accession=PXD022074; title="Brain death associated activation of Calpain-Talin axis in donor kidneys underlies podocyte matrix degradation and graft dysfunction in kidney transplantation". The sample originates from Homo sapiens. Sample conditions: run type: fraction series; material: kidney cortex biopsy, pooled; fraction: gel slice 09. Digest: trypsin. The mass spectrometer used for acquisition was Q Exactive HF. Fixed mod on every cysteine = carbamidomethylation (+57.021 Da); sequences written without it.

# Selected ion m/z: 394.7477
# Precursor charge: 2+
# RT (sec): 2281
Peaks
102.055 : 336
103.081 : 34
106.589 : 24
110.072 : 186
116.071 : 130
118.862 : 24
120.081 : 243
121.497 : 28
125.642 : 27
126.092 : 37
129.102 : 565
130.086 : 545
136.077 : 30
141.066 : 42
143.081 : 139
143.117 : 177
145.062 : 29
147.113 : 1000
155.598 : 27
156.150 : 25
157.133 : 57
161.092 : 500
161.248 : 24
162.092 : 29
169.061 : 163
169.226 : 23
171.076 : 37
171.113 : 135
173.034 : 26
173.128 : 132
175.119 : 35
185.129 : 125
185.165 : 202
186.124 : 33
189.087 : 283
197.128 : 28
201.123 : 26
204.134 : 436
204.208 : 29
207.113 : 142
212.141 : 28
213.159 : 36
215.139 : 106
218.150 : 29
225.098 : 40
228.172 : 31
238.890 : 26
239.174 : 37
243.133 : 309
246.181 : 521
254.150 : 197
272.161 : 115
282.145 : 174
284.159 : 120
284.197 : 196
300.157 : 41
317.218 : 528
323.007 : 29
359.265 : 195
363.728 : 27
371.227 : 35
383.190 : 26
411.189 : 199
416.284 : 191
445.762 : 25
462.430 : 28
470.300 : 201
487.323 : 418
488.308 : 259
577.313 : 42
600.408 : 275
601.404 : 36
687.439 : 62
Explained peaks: 147.113 -> y1 +K, 204.134 -> y2 +G, 317.218 -> y3 +L, 416.284 -> y4 +V, 487.323 -> y5 +A, 600.408 -> y6 +L, 687.439 -> y7 +S, 189.087 -> b2 +TS, 129.102 -> y1-H2O, 130.086 -> y1-NH3, 186.124 -> y2-H2O, 470.300 -> y5-NH3, 171.076 -> b2-H2O, 284.159 -> b3-H2O, 161.092 -> a2, 143.117 -> AV-CO internal, 157.133 -> LA-CO internal, 171.113 -> AV internal, 173.128 -> SL-CO internal, 185.129 -> LA internal, 185.165 -> VL-CO internal, 201.123 -> SL internal, 213.159 -> VL internal, 254.150 -> SLA-H2O internal, 272.161 -> SLA internal, 284.197 -> LAV internal, 371.227 -> SLAV internal
Call: TSLAVLGK
Estimated confidence: 0.99
Modifications: none
Formula: C35H65N9O11
Precursor error: +0.6 ppm
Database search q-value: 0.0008
From protein: Solute carrier family 22 member 6 (SLC22A6, Q4U2R8)
Position in protein: 424-431
Protein's organism: Homo sapiens
Observed mass: 787.481 Da